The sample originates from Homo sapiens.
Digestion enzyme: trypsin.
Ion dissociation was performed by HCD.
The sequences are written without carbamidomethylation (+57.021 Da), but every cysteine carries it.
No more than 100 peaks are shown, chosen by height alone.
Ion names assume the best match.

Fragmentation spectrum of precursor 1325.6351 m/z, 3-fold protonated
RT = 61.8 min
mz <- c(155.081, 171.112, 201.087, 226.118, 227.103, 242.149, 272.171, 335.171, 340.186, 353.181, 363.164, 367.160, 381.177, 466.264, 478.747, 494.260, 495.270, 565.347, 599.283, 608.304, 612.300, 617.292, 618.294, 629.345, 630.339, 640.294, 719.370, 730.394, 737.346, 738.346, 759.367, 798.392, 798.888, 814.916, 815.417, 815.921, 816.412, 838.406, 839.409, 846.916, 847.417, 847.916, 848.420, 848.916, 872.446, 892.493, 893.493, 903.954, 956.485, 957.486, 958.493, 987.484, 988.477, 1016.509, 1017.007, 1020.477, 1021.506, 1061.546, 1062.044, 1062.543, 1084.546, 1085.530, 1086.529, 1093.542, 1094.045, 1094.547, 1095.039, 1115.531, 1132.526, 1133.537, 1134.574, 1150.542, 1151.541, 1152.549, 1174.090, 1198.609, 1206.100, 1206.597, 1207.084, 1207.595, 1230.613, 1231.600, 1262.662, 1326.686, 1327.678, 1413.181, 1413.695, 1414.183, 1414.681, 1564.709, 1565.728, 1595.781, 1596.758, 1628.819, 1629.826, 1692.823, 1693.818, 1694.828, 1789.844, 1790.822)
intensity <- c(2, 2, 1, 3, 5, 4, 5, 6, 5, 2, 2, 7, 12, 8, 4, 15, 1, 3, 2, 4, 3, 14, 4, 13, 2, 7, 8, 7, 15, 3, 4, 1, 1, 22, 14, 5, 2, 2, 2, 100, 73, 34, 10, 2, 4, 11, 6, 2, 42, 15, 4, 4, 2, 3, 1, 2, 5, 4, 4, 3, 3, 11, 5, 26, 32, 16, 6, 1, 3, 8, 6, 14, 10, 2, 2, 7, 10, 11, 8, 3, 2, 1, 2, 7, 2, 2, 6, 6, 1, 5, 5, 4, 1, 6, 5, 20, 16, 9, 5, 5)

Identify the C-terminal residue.
R = arginine.

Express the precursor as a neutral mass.
3973.883 Da, calculated as (m/z − 1.00728) × 3.

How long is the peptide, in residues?
38 residues in total.

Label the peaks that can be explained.
272.17	y2 +PR
629.35	y5 +PM(+15.99)L
730.39	y6 +T
956.49	y8 +PE
478.75	y8^2+
1085.53	y9 +E
1198.61	y10 +L
1595.78	y15
798.39	y15^2+
1692.82	y16 +P
846.92	y16^2+
1016.51	y19^2+ +PEL
1093.54	y21^2+ +PG
1206.10	y23^2+ +PQ
1413.18	y27^2+
171.11	b2 +GL
242.15	b3 +A
612.30	b7
759.37	b8 +F
872.45	b9 +L
987.48	b10 +D
1150.54	b11 +Y
1564.71	b15
1789.84	b17 +PQ
565.35	y5-CH4SO
892.49	y8-CH4SO
1628.82	y16-CH4SO
814.92	y16-CH4SO^2+
838.41	y16-NH3^2+
1061.55	y21-CH4SO^2+
1084.55	y21-H2O^2+
353.18	b4-H2O
1132.53	b11-H2O
155.08	int(PG)
201.09	int(AE)
226.12	int(PQ)
227.10	int(EP)
340.19	int(PEL)
367.16	int(PPGD)
381.18	int(PGPE)
494.26	int(PGPEL)
617.29	int(PGSFLD)
640.29	int(PSTEPQ)
618.29	int(PGSFLD) isotope
798.89	y15^2+ isotope
815.42	y16-CH4SO^2+ isotope
815.92	y16-CH4SO^2+ 2nd isotope
847.42	y16^2+ isotope
847.92	y16^2+ 2nd isotope
848.42	y16^2+ 3rd isotope
893.49	y8-CH4SO isotope
957.49	y8 isotope
958.49	y8 2nd isotope
1017.01	y19^2+ isotope
1062.04	y21-CH4SO^2+ isotope
1062.54	y21-CH4SO^2+ 2nd isotope
1086.53	y9 isotope
1094.05	y21^2+ isotope
1094.55	y21^2+ 2nd isotope
1151.54	b11 isotope
1152.55	b11 2nd isotope
1206.60	y23^2+ isotope
1629.83	y16-CH4SO isotope
1693.82	y16 isotope
1694.83	y16 2nd isotope

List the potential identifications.
GLAEPGSFLDYPSTEPQPGPELPPGDGALEPETPM(+15.99)LPR (0.99)

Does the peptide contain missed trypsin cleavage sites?
No site was missed.

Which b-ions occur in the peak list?
b2, b3, b7, b8, b9, b10, b11, b15 and b17.

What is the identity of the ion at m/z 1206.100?
m/z: 1206.100 | Ion: y23^2+ | Description: the last 23 residues (PQPGPELPPGDGALEPETPMLPR), charge 2+